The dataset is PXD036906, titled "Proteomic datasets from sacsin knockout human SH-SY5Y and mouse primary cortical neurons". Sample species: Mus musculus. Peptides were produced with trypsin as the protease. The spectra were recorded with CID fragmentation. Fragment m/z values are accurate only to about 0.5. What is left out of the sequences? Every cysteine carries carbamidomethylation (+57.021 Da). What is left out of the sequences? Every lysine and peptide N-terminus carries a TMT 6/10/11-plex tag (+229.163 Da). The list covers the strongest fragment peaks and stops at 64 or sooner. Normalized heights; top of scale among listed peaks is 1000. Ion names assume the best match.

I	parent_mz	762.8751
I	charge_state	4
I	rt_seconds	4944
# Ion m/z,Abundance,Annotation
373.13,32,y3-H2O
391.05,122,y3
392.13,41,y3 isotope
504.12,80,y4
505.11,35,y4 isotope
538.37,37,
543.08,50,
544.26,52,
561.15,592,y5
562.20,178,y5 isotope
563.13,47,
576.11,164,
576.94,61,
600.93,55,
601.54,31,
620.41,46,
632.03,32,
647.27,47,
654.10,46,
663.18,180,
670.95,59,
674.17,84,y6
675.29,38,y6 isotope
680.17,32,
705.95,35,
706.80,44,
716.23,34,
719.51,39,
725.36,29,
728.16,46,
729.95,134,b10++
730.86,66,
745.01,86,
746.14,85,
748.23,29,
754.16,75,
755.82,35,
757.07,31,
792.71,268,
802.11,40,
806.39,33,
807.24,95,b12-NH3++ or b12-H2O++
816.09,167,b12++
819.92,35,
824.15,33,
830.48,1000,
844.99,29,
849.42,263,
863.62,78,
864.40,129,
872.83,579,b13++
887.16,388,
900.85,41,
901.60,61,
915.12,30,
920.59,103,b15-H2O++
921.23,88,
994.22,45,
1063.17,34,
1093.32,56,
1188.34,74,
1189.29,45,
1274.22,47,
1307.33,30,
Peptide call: FVHPCTQMEVATIGGEECVLGLTDR
How sure: high
Mods: only the fixed ones
Formula: C127[13C]4H211N34[15N]O42S3
Calculated mass: 3047.4718 Da
Precursor error: -0.2 ppm
Share of listed intensity explained: 34%
Bonds covered: 7 of 24
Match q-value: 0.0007
Source protein: Elongator complex protein 1 (Elp1, Q7TT37)
Species: Mus musculus
Residues the ladder does not order: F1-V10, A11-T12, G14-V19, T23-R25